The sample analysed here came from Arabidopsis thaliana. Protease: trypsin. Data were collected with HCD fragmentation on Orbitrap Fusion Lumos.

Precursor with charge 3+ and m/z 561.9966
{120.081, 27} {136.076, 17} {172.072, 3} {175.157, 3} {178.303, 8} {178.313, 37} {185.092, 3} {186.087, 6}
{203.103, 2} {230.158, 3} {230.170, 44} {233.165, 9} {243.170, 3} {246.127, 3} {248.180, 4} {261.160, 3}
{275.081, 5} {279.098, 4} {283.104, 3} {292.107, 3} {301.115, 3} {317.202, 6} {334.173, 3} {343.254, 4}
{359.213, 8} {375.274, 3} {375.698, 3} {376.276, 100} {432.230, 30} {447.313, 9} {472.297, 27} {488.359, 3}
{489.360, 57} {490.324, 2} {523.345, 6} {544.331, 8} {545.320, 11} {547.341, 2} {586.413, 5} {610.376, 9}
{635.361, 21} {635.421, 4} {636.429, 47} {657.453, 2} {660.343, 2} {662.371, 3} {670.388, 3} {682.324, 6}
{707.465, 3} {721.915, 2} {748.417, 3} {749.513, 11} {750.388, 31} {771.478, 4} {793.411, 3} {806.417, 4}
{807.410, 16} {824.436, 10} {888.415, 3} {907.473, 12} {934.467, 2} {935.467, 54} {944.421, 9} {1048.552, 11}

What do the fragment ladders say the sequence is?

The uncharged mass of the precursor at m/z 561.9966 (3+) is 1682.968 Da.

y series, read from the C-terminus, beginning at water plus a proton (19.018):
y1 376.276: +357.258 = K(+229.16)
y2 489.360: +113.084 = L/I
y3 636.429: +147.069 = F
y4 749.513: +113.084 = L/I
Taking the last y ion from MH+ leaves 934.46 = a gap of unknown composition

b-ion ladder, read starting at the N-terminus, from a single proton (1.007):
b1 359.213: +358.206 = E with the terminal +229.16
b2 472.297: +113.084 = L/I
b3 635.361: +163.064 = Y
b4 750.388: +115.027 = D
b5 807.410: +57.022 = G
b6 935.467: +128.057 = Q
b7 1048.552: +113.085 = L/I
From the last b ion up to MH+ less water: 617.41 = a gap of unknown composition

The peptide comes out as (+229.16)-EIYDGQLFIK(+229.16), calculated mass 1682.965 Da. These steps cannot tell L from I.

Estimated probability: 99%
Peaks accounted for:
| m/z | ion |
|---|---|
| 376.28 | y1 |
| 489.36 | y2 |
| 935.47 | b6 |
| 636.43 | y3 |
| 230.17 | cleaved tag |
| 750.39 | b4 |
| 472.30 | b2 |
| 120.08 | imm(F) |
| 635.36 | b3 |
| 136.08 | imm(Y) |
| 807.41 | b5 |
| 907.47 | a6 |
| 749.51 | y4 |
| 1048.55 | b7 |
| 233.17 | int. LF-CO |
| 359.21 | b1 |
| 186.09 | int. GQ |
| 279.10 | int. YD |
| 261.16 | int. LF |
| 301.12 | int. DGQ |